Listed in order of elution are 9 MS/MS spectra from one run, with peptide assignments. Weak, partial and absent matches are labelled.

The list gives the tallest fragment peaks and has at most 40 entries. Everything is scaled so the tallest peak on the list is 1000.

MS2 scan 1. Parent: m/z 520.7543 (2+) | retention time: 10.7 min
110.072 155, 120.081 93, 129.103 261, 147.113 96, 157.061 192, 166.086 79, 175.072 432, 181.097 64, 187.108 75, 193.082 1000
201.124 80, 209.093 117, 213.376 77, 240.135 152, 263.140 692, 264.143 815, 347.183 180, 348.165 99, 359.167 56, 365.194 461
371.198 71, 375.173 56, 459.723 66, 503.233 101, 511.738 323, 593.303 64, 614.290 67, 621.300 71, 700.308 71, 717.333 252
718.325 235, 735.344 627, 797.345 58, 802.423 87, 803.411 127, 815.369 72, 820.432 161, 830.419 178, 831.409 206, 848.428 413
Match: QVHPDTGISS (fair, 75%)
Measured neutral mass: 1039.494 Da
Fragment annotation: 193.082 is y2+ +SS, 365.194 is b3+ +QVH, 735.344 is b7+, 848.428 is b8+ +I, 175.072 is y2-H2O+, 347.183 is b3-H2O+, 348.165 is b3-NH3+, 717.333 is b7-H2O+, 718.325 is b7-NH3+, 359.167 is b7-H2O++, 830.419 is b8-H2O+, 831.409 is b8-NH3+, 459.723 is b9-NH3++, 820.432 is a8+, 201.124 is internal-IS, 110.072 is imm H

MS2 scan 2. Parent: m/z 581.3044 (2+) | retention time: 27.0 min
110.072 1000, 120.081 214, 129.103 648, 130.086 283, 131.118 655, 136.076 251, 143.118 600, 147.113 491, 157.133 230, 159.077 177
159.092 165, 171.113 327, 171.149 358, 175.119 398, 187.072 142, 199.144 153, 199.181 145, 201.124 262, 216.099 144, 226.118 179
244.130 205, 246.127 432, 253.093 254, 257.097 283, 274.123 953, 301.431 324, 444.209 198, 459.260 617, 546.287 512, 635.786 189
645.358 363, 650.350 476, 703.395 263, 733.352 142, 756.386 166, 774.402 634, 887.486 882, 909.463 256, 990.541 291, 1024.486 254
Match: LC(+57.02)IEVSPQSK via the M+1 peak (firm, 99%)
Bond coverage: 6 of 9 | Measured neutral mass: 1160.594 Da (M+1 peak) | Order not shown by the fragments: L1-C2, P7-S9
Fragment annotation: 147.113 is y1+ +K, 459.260 is y4+ +PQS, 546.287 is y5+ +S, 645.358 is y6+ +V, 774.402 is y7+ +E, 887.486 is y8+ +I, 274.123 is b2+ +LC(+57.02), 129.103 is y1-H2O+, 130.086 is y1-NH3+, 756.386 is y7-H2O+, 246.127 is a2+

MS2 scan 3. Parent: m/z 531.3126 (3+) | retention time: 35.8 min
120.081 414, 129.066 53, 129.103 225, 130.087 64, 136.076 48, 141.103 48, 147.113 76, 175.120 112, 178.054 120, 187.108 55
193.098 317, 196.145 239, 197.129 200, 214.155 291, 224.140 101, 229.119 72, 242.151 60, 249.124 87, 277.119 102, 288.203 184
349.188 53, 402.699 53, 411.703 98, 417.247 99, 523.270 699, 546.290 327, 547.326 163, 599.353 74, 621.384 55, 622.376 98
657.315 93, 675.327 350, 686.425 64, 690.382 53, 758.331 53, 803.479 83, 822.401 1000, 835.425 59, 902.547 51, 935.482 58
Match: (+57.02)-YKVEIVQKPFGVK (tentative, 40%) / YK(+57.02)VEIVQKPFGVK (speculative, 30%)
Measured neutral mass: 1590.916 Da
Fragment annotation under the best match: 147.113 is y1+ +K, 547.326 is y5+, 803.479 is y7+ +QK, 902.547 is y8+ +V, 622.376 is y11++ +VEI, 686.425 is y12++ +K, 349.188 is b2+ +(+57.02)-YK, 690.382 is b5+ +VEI, 129.103 is y1-H2O+, 130.087 is y1-NH3+, 193.098 is a1+, 120.081 is imm F, 136.076 is imm Y

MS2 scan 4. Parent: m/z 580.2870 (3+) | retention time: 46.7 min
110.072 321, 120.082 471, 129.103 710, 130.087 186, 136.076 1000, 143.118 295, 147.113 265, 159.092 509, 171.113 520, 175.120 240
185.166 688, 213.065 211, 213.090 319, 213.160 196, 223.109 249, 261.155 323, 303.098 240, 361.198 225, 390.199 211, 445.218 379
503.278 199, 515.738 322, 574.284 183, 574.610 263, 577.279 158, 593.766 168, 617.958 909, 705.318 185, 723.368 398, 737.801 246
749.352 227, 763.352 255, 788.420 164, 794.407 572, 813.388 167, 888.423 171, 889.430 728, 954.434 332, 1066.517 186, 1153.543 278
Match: IVGEWSDYDQEIKR via the M+1 peak (fair, 80%)
Measured neutral mass: 1737.839 Da (M+1 peak)
Fragment annotation: 175.120 is y1+ +R, 788.420 is y6+, 1066.517 is y8+ +DY, 1153.543 is y9+ +S, 577.279 is y9++, 763.352 is y12++ +GEW, 213.160 is b2+ +IV, 185.166 is a2+, 574.284 is precursor-NH3+++, 136.076 is imm Y, 159.092 is imm W

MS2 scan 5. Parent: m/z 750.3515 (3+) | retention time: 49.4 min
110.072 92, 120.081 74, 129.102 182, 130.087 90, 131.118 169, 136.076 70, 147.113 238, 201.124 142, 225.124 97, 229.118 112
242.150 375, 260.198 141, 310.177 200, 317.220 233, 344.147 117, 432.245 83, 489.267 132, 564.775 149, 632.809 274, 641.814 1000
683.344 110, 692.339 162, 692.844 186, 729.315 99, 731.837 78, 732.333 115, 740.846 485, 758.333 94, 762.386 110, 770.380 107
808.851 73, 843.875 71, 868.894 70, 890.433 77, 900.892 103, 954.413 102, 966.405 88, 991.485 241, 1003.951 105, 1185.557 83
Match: LQVSGFTDGGAGDC(+57.02)LSGHNDLK via the M+1 peak (good, 90%)
Bond coverage: 9 of 21 | Measured neutral mass: 2248.033 Da (M+1 peak) | Order not shown by the fragments: L1-Q2, S4-F6, D8-L15, G17-H18, N19-D20
Fragment annotation: 147.113 is y1+ +K, 260.198 is y2+ +L, 489.267 is y4+ +ND, 683.344 is y6+ +GH, 770.380 is y7+ +S, 758.333 is y15++, 808.851 is y16++ +T, 954.413 is y19++ +SGF, 1003.951 is y20++ +V, 242.150 is b2+ +LQ, 129.102 is y1-H2O+, 130.087 is y1-NH3+, 225.124 is b2-NH3+, 110.072 is imm H, 120.081 is imm F

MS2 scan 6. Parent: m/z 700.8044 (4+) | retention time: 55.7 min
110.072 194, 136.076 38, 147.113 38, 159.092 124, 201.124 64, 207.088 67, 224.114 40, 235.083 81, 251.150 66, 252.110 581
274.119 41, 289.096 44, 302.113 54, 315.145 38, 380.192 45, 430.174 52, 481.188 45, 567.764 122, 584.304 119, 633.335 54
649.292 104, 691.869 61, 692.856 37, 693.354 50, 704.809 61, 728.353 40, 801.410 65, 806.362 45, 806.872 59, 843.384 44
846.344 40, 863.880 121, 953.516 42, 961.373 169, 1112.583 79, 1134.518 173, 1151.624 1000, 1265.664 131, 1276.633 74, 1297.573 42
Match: LHEFDGM(+15.99)DIDWQYPGHN(+0.98)GSPPQDK (firm, 98%)
Bond coverage: 12 of 23 | Measured neutral mass: 2799.188 Da | Order not shown by the fragments: L1-H2, F4-M7, W11-Q12, P14-H16, G18-S19, P20-D23
Fragment annotation: 147.113 is y1+ +K, 584.304 is y5+, 728.353 is y7+ +GS, 843.384 is y8+ +N(+0.98), 1134.518 is y11+ +PGH, 567.764 is y11++, 1297.573 is y12+ +Y, 649.292 is y12++, 806.362 is y14++ +WQ, 863.880 is y15++ +D, 251.150 is b2+ +LH, 380.192 is b3+ +E, 846.344 is b7+, 961.373 is b8+ +D, 481.188 is b8++, 704.809 is y13-NH3++, 430.174 is internal-DWQ, 110.072 is imm H, 136.076 is imm Y, 159.092 is imm W

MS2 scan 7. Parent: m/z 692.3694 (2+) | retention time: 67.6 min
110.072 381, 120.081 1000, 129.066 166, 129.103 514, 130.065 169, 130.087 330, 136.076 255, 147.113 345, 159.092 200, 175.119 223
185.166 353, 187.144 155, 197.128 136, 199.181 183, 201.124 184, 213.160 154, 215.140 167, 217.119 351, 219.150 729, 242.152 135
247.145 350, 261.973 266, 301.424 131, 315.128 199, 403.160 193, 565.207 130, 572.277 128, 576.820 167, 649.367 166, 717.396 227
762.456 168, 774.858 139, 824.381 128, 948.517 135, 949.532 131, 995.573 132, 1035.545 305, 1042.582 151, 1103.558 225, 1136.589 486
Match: VFTSGELFNQLK via the M+1 peak (firm, 99%)
Bond coverage: 6 of 11 | Measured neutral mass: 1382.724 Da (M+1 peak) | Order not shown by the fragments: V1-F2, G5-E6, F8-L11
Fragment annotation: 147.113 is y1+ +K, 649.367 is y5+, 762.456 is y6+ +L, 948.517 is y8+ +GE, 1035.545 is y9+ +S, 1136.589 is y10+ +T, 247.145 is b2+ +VF, 129.103 is y1-H2O+, 130.087 is y1-NH3+, 219.150 is a2+, 120.081 is imm F

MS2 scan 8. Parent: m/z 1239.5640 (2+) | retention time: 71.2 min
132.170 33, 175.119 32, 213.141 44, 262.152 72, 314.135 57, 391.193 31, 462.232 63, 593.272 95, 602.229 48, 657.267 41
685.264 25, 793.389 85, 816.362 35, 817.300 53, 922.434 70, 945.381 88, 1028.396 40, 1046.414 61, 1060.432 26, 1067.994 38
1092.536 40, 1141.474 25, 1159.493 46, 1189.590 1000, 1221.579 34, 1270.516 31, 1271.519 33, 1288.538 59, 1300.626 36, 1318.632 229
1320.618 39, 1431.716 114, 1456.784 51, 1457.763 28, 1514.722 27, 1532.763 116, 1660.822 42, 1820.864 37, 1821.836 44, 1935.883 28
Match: IDDPTDC(+57.02)QTLEPGLESIMAESR via the M+1 peak (firm, 99%)
Bond coverage: 15 of 21 | Measured neutral mass: 2477.113 Da (M+1 peak) | Order not shown by the fragments: I1-T5, G13-L14, S16-I17
Fragment annotation: 175.119 is y1+ +R, 262.152 is y2+ +S, 391.193 is y3+ +E, 462.232 is y4+ +A, 593.272 is y5+ +M, 793.389 is y7+ +SI, 922.434 is y8+ +E, 1092.536 is y10+ +GL, 1189.590 is y11+ +P, 1318.632 is y12+ +E, 1431.716 is y13+ +L, 1532.763 is y14+ +T, 1660.822 is y15+ +Q, 1820.864 is y16+ +C(+57.02), 1935.883 is y17+ +D, 657.267 is b6+, 817.300 is b7+ +C(+57.02), 1046.414 is b9+ +QT, 1159.493 is b10+ +L, 1288.538 is b11+ +E, 1300.626 is y12-H2O+, 1028.396 is b9-H2O+, 1141.474 is b10-H2O+, 1270.516 is b11-H2O+, 1271.519 is b11-NH3+, 314.135 is internal-DPT, 602.229 is internal-PTDC(+57.02)Q

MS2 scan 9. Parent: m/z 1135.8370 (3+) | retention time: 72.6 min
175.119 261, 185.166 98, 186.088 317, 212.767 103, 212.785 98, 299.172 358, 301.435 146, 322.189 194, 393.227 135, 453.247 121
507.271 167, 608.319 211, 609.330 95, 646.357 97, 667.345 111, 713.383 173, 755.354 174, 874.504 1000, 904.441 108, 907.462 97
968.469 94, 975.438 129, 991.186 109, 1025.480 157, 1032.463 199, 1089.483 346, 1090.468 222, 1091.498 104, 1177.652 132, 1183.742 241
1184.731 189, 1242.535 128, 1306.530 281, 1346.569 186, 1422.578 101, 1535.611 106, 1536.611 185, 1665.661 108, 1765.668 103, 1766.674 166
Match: GQLVDLSPQNLVDC(+57.02)VTEN(+0.98)DGC(+57.02)GGGYM(+15.99)TNAFR via the M+1 peak (fair, 70%) / GQLVDLSPQN(+0.98)LVDC(+57.02)VTENDGC(+57.02)GGGYM(+15.99)TNAFR via the M+1 peak (speculative, 15%)
Measured neutral mass: 3404.489 Da (M+1 peak)
Fragment annotation under the best match: 175.119 is y1+ +R, 322.189 is y2+ +F, 393.227 is y3+ +A, 507.271 is y4+ +N, 608.319 is y5+ +T, 755.354 is y6+ +M(+15.99), 975.438 is y8+ +GY, 1032.463 is y9+ +G, 1089.483 is y10+ +G, 1306.530 is y12+ +GC(+57.02), 1536.611 is y14+ +N(+0.98)D, 1766.674 is y16+ +TE, 1346.569 is y24++, 186.088 is b2+ +GQ, 299.172 is b3+ +L, 713.383 is b7+, 968.469 is y9-CH4SO+, 1025.480 is y10-CH4SO+, 1242.535 is y12-CH4SO+, 609.330 is b6-NH3+, 453.247 is internal-PQNL, 667.345 is internal-PQNLVD

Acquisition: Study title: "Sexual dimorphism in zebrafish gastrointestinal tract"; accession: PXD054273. Source species: Danio rerio. Label-free proteomics of the zebrafish gastrointestinal tract to identify proteins underlying sexual dimorphism in digestion, absorption and drug metabolism. Conditions of this sample: material: gastrointestinal tract. Digestion enzyme: trypsin. Fragmentation by HCD; spectra measured on Q Exactive HF.